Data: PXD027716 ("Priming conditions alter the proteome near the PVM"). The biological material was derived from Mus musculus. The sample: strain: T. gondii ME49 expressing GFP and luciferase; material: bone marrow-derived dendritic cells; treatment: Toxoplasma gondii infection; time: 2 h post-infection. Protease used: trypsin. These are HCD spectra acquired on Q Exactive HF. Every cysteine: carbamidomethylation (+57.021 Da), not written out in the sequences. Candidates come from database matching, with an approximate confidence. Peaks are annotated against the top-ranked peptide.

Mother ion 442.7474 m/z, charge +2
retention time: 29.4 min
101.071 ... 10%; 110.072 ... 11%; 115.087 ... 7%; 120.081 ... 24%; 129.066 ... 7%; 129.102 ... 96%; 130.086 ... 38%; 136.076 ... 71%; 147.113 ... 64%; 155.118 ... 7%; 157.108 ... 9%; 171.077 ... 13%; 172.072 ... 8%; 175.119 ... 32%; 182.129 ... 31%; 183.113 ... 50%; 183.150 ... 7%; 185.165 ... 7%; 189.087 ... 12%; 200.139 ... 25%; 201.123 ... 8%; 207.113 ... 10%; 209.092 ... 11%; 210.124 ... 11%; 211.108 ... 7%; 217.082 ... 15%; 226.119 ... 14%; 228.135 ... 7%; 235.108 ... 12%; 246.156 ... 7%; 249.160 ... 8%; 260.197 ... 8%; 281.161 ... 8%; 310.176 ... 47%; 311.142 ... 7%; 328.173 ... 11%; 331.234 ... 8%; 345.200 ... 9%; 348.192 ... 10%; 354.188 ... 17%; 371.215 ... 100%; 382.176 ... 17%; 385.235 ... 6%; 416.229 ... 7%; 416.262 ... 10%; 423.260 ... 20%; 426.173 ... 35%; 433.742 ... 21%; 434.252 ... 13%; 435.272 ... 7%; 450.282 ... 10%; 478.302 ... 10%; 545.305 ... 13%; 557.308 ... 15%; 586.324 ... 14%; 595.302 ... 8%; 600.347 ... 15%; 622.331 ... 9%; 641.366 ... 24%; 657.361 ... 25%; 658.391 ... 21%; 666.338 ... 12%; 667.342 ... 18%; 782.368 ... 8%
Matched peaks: y(1) +K 147.113, y(2) +I 260.197, y(3) +A 331.234, y(4) +F 478.302, y(5) +Y 641.366, y(6)++ +K 385.235, y(1)-H2O 129.102, y(1)-NH3 130.086, b(2)-H2O 226.119, precursor-H2O++ 433.742, int. YFA 382.176, imm F 120.081, imm Y 136.076
Likeliest peptide: DKYFAIK
How sure: 98%
Share of listed intensity explained: 33% | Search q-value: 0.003 | Protein's organism: Mus musculus | Measured neutral mass: 883.480 Da